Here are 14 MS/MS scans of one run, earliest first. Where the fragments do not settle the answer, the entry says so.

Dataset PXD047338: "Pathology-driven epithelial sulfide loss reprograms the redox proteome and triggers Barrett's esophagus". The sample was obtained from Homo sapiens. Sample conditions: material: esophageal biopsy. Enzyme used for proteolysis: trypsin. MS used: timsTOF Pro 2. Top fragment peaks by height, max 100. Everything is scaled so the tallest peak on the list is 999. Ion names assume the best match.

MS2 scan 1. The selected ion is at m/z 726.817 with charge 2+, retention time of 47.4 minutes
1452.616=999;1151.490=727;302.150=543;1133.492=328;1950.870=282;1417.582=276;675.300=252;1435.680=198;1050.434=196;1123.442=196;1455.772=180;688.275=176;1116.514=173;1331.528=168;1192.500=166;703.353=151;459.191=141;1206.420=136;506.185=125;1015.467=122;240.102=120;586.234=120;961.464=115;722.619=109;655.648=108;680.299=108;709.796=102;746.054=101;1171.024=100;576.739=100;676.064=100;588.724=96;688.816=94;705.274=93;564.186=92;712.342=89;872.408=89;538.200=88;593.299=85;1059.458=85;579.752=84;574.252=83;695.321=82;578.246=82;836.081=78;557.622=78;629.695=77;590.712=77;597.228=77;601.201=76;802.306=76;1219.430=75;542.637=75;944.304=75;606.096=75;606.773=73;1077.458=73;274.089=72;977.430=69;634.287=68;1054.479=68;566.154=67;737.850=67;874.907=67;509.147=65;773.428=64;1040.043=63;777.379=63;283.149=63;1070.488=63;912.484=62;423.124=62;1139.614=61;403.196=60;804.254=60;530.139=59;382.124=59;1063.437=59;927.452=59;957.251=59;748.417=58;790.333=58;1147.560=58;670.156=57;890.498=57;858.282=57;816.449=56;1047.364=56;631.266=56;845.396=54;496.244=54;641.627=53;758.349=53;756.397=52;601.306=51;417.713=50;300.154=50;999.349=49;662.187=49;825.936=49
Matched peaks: 302.15 -> y2 | 403.20 -> y3 | 459.19 -> b4-18 | 578.25 -> b5 | 1050.43 -> b9 | 1059.46 -> y9-18 | 1133.49 -> b10-18 | 1151.49 -> b10 | 1192.50 -> y10 | 1452.62 -> precursor
Top candidate: M[+15.9949]IDTTKNDDTPW
ID confidence: possible
Neutral mass: 1451.619 Da

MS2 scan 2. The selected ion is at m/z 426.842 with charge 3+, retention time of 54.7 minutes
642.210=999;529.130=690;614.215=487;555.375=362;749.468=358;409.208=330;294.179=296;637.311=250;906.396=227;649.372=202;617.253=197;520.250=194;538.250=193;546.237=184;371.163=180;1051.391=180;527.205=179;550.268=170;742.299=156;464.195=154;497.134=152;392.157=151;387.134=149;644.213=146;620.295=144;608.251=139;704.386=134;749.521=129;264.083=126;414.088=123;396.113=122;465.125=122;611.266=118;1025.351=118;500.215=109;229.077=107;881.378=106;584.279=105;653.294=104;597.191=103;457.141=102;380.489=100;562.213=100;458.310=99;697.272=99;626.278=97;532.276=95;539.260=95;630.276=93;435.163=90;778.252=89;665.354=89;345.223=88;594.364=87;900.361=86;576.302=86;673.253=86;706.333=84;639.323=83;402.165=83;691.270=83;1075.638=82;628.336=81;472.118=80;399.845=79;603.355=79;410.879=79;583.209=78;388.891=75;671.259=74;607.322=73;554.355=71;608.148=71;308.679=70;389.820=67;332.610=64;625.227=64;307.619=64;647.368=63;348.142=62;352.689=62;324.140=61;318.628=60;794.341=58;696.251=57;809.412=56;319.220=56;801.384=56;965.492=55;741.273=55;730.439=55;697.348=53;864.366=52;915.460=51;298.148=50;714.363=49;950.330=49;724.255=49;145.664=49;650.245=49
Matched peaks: 294.18 -> y2 | 409.21 -> y3 | 465.13 -> b4-64 | 500.22 -> y8-18^2 | 520.25 -> y4-18 | 529.13 -> b4 | 538.25 -> y4 | 614.22 -> a5 | 620.30 -> y5-17 | 637.31 -> y5 | 642.21 -> b5 | 724.26 -> b6-17 | 741.27 -> b6
Top candidate: NM[+15.9949]QDLVEDFK and an aluminium ion in place of three protons (+23.958 Da), position not fixed by the fragments
ID confidence: probable
Neutral mass: 1277.504 Da

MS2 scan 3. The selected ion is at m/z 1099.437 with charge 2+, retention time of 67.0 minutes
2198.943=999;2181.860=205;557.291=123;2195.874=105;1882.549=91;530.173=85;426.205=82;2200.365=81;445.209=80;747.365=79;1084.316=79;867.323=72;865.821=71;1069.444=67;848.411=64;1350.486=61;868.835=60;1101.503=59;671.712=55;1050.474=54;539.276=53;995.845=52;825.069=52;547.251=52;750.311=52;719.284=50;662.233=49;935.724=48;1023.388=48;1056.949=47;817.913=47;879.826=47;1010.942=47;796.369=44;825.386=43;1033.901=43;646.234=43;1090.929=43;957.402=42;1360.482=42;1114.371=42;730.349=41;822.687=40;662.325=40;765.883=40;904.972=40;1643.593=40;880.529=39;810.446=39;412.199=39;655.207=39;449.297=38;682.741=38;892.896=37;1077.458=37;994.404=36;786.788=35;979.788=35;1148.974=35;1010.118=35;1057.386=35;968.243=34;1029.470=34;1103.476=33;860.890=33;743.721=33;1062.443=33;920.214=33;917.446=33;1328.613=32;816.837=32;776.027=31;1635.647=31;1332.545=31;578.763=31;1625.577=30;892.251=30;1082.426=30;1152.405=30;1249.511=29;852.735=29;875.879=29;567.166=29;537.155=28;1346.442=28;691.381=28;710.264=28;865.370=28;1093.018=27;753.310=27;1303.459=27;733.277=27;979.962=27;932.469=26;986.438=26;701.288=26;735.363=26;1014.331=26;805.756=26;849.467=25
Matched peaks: 539.28 -> b5-18 | 557.29 -> b5 | 662.23 -> y7 | 730.35 -> b6-17 | 747.37 -> b6 | 848.41 -> b7 | 917.45 -> b8-18 | 1050.47 -> b9 | 1090.93 -> precursor-17^2
Top candidate: DNLTLW[+3.9949]TSDQQDDDGGEGNN
ID confidence: possible
Neutral mass: 2196.859 Da

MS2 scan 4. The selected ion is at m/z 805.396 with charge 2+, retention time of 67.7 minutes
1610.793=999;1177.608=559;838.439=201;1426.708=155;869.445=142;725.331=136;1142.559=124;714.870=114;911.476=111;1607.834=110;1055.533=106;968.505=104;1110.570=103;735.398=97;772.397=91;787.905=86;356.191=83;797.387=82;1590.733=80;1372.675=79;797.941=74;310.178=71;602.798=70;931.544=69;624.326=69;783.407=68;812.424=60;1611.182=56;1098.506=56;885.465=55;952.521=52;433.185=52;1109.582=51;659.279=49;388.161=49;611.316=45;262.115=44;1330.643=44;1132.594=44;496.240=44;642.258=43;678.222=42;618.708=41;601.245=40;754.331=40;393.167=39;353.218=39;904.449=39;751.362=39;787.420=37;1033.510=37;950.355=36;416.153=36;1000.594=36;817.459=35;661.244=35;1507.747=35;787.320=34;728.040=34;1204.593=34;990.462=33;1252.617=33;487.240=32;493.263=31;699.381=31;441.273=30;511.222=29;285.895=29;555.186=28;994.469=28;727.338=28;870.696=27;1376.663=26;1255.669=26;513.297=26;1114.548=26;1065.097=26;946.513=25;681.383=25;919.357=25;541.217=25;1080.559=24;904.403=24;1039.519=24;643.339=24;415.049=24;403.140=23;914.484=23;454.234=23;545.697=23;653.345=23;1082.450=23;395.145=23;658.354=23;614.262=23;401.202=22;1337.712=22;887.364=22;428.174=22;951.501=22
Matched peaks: 262.12 -> b3 | 416.15 -> b5-17 | 433.19 -> b5 | 496.24 -> y4 | 642.26 -> b7-17 | 659.28 -> b7 | 838.44 -> y7 | 951.50 -> y8 | 1080.56 -> y9 | 1114.55 -> b11 | 1177.61 -> y10 | 1330.64 -> y12-18 | 1376.66 -> b13
Top candidate: FGGGNPELLTQM[+31.9898]VSK
ID confidence: likely
Neutral mass: 1608.777 Da

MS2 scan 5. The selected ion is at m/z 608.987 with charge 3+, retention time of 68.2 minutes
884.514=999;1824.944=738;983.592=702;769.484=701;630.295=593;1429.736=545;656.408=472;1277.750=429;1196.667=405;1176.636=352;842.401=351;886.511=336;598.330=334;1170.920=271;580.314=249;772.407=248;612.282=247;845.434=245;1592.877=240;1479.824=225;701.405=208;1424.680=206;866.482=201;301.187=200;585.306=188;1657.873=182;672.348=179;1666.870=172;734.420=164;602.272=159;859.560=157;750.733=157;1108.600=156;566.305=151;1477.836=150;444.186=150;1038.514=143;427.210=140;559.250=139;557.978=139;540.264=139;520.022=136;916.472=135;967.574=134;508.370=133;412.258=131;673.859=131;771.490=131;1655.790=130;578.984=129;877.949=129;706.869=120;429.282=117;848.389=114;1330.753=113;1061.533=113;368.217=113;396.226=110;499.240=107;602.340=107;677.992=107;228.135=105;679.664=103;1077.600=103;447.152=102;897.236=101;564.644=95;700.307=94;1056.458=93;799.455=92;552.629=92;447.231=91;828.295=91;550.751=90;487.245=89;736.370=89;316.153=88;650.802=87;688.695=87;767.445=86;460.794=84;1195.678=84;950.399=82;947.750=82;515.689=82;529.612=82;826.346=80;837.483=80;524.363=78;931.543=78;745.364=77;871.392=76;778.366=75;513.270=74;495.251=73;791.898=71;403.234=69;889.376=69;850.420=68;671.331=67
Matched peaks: none made
Top candidate: unassigned
Neutral mass: 1823.939 Da

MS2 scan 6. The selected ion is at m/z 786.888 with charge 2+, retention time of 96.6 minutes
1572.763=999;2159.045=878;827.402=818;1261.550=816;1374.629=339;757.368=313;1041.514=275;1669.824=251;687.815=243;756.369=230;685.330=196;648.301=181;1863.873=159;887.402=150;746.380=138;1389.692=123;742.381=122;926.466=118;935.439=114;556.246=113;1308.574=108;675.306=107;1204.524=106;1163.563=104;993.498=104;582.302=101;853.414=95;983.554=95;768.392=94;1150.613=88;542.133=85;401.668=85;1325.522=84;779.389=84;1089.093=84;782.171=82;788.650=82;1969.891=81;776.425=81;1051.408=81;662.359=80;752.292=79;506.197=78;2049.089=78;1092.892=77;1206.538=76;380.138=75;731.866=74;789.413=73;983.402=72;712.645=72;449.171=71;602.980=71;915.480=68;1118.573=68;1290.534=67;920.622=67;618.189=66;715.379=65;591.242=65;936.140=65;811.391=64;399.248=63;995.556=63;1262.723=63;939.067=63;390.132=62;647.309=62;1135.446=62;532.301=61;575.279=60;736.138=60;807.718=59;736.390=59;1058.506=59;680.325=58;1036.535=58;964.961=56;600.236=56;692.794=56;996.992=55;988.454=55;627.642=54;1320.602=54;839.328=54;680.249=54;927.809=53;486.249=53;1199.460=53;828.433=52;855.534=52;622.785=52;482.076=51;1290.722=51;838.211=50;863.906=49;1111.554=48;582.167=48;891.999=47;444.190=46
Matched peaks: 449.17 -> internal IGM[+31.9898]D | 647.31 -> b6 | 685.33 -> y5 | 687.82 -> y12^2 | 746.38 -> b7 | 756.37 -> y6 | 827.40 -> y7 | 926.47 -> y8 | 1041.51 -> y9 | 1204.52 -> y10 | 1261.55 -> y11 | 1374.63 -> y12 | 1572.76 -> precursor
Top candidate: VVIGM[+31.9898]DVAASEFFR
ID confidence: probable
Modifications: dioxidation on M5
Formula: C70H109N17O22S
Neutral mass: 1571.761 Da

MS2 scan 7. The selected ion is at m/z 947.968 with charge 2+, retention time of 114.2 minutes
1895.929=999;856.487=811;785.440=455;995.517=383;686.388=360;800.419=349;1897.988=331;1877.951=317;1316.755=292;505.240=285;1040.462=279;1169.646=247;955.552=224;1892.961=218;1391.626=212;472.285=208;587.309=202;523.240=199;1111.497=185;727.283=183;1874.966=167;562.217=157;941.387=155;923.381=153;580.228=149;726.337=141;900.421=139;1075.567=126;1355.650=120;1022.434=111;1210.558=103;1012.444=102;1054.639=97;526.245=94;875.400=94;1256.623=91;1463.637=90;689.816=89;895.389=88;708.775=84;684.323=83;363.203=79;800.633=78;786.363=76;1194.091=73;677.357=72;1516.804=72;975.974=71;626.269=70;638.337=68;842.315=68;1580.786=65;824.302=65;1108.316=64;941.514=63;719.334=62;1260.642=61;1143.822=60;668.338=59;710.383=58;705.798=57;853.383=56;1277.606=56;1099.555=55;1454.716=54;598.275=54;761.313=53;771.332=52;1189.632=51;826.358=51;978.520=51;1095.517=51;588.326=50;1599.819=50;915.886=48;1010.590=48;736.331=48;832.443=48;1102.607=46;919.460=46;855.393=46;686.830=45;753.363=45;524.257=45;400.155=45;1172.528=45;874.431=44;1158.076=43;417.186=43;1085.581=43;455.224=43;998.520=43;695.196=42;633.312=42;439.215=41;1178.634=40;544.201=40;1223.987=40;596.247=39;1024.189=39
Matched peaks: none made
Top candidate: unidentified
Neutral mass: 1893.921 Da

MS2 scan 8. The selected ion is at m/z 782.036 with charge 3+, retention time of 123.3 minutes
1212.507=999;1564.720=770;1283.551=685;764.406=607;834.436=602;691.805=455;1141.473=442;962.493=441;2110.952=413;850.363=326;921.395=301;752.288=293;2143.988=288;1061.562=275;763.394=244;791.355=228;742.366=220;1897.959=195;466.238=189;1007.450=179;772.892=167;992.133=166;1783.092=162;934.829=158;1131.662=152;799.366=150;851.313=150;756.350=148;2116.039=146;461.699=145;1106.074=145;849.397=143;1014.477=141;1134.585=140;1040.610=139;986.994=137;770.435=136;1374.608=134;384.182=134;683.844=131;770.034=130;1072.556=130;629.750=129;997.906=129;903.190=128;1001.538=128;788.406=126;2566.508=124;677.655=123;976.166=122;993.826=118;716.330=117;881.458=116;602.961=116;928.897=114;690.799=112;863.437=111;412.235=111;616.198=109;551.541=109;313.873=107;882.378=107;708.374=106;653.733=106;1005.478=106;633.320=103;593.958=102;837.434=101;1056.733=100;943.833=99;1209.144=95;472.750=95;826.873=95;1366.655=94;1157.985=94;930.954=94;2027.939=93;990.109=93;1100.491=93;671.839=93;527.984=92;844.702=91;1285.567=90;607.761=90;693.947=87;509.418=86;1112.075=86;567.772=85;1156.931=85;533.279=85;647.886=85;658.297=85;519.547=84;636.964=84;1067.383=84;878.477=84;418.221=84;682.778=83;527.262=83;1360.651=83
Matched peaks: 472.75 -> y9-18^2 | 763.39 -> y7 | 770.44 -> y8-64 | 788.41 -> y16-18^2 | 834.44 -> y8 | 921.40 -> b9 | 962.49 -> y9 | 1061.56 -> y10 | 1141.47 -> b11 | 1212.51 -> b12 | 1283.55 -> b13 | 2143.99 -> y21
Top candidate: SINPDEAVAYGAAVQAAILM[+15.9949]GDK with an aluminium ion in place of three protons (+23.958 Da); the site is not settled
ID confidence: possible
Neutral mass: 2343.086 Da

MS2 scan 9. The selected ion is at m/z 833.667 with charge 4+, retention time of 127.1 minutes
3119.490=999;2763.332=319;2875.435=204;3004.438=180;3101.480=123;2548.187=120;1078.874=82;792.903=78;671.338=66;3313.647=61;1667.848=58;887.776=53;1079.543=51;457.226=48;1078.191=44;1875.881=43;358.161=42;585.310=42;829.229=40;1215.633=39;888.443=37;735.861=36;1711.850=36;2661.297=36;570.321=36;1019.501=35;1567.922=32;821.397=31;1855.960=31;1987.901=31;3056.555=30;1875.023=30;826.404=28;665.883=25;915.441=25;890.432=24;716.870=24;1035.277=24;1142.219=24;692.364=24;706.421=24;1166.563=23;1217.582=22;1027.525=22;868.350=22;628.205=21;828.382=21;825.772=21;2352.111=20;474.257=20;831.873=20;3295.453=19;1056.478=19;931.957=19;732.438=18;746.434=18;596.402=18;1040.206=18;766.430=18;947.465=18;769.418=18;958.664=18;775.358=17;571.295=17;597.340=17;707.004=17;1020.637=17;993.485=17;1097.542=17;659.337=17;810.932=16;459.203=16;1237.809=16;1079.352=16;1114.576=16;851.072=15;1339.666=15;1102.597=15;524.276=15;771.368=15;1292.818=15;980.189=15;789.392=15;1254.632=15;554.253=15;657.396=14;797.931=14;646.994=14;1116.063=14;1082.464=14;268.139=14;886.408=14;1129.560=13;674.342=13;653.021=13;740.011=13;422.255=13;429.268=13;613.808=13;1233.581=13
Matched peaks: 358.16 -> internal LDE | 457.23 -> b4 | 570.32 -> b5 | 571.30 -> y14^3 | 585.31 -> y4 | 671.34 -> y11^2 | 735.86 -> y12^2 | 766.43 -> b7-18 | 769.42 -> y6 | 887.78 -> y22^3 | 1027.53 -> y8 | 1078.19 -> y27^3 | 1215.63 -> b11 | 1217.58 -> b21^2 | 1254.63 -> y10 | 1711.85 -> y14 | 2548.19 -> y21 | 2661.30 -> y22 | 2875.44 -> y24 | 3004.44 -> y25 | 3101.48 -> y26-18 | 3119.49 -> y26
Top candidate: VLDELTLSKTDLEM[+31.9898]QIESLNEELAYM[+15.9949]KK
ID confidence: probable
Modifications: dioxidation on M14 and oxidation on M26
Formula: C143H239N33O53S2
Neutral mass: 3330.639 Da

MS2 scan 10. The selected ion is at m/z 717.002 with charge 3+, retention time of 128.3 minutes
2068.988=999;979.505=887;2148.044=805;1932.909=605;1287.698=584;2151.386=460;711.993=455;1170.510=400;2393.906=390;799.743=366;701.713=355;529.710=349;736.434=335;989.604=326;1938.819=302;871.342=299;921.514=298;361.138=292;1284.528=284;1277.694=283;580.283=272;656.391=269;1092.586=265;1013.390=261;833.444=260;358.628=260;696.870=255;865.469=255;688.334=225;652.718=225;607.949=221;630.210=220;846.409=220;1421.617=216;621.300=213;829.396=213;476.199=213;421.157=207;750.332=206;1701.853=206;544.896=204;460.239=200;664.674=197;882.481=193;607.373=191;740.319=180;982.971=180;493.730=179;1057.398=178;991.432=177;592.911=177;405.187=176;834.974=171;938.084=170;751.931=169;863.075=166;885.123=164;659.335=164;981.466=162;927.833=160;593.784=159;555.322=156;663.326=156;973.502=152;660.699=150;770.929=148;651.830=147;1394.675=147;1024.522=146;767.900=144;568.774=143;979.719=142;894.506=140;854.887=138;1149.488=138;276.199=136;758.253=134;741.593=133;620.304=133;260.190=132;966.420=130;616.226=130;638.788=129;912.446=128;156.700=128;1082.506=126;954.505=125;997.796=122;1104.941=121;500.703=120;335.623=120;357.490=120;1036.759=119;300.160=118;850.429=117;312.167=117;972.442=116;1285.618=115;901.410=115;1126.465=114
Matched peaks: 607.37 -> y5 | 630.21 -> b5 | 736.43 -> y6 | 758.25 -> b6 | 865.47 -> y7 | 871.34 -> b7 | 901.41 -> y15-18^2 | 979.51 -> y8 | 1057.40 -> b9 | 1092.59 -> y9 | 1170.51 -> b10 | 1284.53 -> b11 | 1932.91 -> y16
Top candidate: TDLEM[+15.9949]QIEGLNEELAYLK with an aluminium ion in place of three protons (+23.958 Da) (unlocalised)
ID confidence: probable
Neutral mass: 2147.984 Da

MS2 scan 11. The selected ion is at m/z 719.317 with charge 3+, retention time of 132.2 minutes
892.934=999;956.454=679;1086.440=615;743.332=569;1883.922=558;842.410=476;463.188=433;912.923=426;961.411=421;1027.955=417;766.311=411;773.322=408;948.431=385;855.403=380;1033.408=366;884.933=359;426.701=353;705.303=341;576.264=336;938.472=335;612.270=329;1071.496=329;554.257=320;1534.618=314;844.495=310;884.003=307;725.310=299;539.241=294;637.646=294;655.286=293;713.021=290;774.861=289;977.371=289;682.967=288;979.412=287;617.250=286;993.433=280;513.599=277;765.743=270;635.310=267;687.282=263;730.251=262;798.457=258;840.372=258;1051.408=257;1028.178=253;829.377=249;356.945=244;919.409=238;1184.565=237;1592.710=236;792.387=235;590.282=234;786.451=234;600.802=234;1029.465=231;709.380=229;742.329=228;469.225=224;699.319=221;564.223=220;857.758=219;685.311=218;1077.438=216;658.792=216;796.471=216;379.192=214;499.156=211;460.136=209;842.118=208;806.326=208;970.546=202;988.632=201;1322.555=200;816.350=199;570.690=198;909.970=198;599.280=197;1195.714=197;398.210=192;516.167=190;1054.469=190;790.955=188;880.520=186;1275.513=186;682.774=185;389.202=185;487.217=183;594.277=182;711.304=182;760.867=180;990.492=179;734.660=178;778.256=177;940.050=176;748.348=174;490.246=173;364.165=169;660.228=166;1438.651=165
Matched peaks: 379.19 -> y3-18 | 564.22 -> b5 | 617.25 -> b6-18 | 655.29 -> y5 | 725.31 -> y6-17 | 742.33 -> y6 | 748.35 -> b7 | 855.40 -> y7 | 956.45 -> y8 | 1027.96 -> y18^2 | 1054.47 -> y9-17 | 1071.50 -> y9 | 1184.57 -> y10 | 1592.71 -> y14
Top candidate: TAFDEAIAELDTLSEESYK and an aluminium ion in place of three protons (+23.958 Da), position not fixed by the fragments
ID confidence: probable
Neutral mass: 2154.929 Da

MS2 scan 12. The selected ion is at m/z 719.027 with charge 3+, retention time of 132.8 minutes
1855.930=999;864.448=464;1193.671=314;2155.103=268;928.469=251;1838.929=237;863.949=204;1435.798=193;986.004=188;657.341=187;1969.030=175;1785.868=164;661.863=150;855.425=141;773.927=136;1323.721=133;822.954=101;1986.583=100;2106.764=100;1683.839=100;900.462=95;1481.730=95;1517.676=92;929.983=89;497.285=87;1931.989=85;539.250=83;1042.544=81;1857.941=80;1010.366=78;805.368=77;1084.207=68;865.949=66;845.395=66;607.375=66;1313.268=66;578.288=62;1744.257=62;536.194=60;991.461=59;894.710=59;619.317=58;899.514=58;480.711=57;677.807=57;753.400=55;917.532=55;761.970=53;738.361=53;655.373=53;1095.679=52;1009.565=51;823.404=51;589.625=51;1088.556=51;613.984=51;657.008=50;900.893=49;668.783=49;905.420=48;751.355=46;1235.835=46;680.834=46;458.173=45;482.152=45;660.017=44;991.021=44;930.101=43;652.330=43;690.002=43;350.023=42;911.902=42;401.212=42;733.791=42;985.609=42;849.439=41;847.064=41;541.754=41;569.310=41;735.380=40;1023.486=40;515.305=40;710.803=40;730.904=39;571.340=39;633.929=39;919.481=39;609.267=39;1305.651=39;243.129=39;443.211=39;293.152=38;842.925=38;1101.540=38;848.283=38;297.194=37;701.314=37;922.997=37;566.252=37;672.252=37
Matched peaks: 443.21 -> internal EELA | 497.29 -> y8^2 | 607.38 -> y5 | 619.32 -> y15^3 | 657.01 -> y16^3 | 661.86 -> y11^2 | 773.93 -> y13-17^2 | 855.43 -> y14-17^2 | 863.95 -> y14^2 | 919.48 -> y15-18^2 | 928.47 -> y15^2 | 1193.67 -> y10 | 1435.80 -> y12 | 1838.93 -> y15-17 | 1855.93 -> y15 | 1969.03 -> y16
Top candidate: ADLEM[+31.9898]QIESLKEELAYLK
ID confidence: probable
Modifications: dioxidation on M5
Formula: C94H155N21O34S
Neutral mass: 2154.059 Da

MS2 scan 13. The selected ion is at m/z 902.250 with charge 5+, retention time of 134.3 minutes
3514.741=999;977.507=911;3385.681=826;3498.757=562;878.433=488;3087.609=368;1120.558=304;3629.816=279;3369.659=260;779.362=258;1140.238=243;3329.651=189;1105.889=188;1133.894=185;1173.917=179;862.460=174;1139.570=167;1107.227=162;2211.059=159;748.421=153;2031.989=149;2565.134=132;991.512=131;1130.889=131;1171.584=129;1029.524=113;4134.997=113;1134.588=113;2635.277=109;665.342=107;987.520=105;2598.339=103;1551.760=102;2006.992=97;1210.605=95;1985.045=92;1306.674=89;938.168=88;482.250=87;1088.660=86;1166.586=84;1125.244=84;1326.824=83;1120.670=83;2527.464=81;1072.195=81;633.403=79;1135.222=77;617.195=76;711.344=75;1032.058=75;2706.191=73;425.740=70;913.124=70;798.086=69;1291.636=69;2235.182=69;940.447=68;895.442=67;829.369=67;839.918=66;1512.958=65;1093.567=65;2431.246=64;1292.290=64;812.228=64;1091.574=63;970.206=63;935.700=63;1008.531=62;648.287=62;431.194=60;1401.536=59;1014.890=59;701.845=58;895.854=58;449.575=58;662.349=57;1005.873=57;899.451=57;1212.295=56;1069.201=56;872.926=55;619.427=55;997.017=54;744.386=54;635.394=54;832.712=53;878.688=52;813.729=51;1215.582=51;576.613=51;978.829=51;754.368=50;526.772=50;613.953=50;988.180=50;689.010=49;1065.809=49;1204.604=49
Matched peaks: 633.40 -> y5 | 701.85 -> b13-18^2 | 748.42 -> y6 | 779.36 -> b7 | 862.46 -> y7 | 878.43 -> b8 | 938.17 -> y25^3 | 977.51 -> y8 | 991.51 -> b9 | 1120.56 -> b10 | 1210.61 -> y32^3 | 1291.64 -> b12 | 1292.29 -> b35^3 | 3087.61 -> y27 | 3369.66 -> y30-18 | 3498.76 -> y31-18 | 3629.82 -> y32 | 4135.00 -> b37
Top candidate: LGEHNIDVLEGNEQFINAAKIITHP[+15.9949]NFNGNTLDNDIM[+15.9949]LIK
ID confidence: unlikely
Not ruled out: LGEHNIDVLEGNEQFINAAKIITH[+15.9949]PNFNGNTLDNDIM[+15.9949]LIK, unlikely
The doubt is over which residue is modified.
Neutral mass: 4506.214 Da

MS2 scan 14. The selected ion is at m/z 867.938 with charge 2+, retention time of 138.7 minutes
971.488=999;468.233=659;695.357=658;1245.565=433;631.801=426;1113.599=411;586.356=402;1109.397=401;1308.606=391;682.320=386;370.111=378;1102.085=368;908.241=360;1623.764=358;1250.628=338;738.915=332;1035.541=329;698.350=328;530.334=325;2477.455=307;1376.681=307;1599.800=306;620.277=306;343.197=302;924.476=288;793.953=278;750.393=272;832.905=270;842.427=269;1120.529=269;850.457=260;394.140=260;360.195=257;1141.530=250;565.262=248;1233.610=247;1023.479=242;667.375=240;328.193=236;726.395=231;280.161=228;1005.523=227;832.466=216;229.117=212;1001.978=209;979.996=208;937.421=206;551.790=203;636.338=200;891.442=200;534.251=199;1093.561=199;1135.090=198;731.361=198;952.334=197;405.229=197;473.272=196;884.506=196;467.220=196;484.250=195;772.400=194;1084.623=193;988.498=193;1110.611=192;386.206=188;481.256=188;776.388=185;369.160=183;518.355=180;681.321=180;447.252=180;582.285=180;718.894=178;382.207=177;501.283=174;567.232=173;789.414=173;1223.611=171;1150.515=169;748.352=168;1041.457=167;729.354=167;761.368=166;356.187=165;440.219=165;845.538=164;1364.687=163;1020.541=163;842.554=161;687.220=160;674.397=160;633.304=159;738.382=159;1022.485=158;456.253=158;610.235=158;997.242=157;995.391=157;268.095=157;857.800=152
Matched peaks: 229.12 -> y2-17 | 328.19 -> a3 | 356.19 -> b3 | 456.25 -> y4-17 | 467.22 -> b4-18 | 473.27 -> y4 | 565.26 -> b5-17 | 582.29 -> b5 | 636.34 -> y5 | 667.38 -> a6 | 695.36 -> b6 | 842.43 -> b7 | 971.49 -> b8 | 1022.49 -> y8-18 | 1023.48 -> y8-17 | 1233.61 -> y10-17 | 1245.57 -> b10-17 | 1250.63 -> y10
Top candidate: QNLEPLFEQYINNL
ID confidence: confident
Modifications: none
Formula: C79H119N19O25
Neutral mass: 1733.861 Da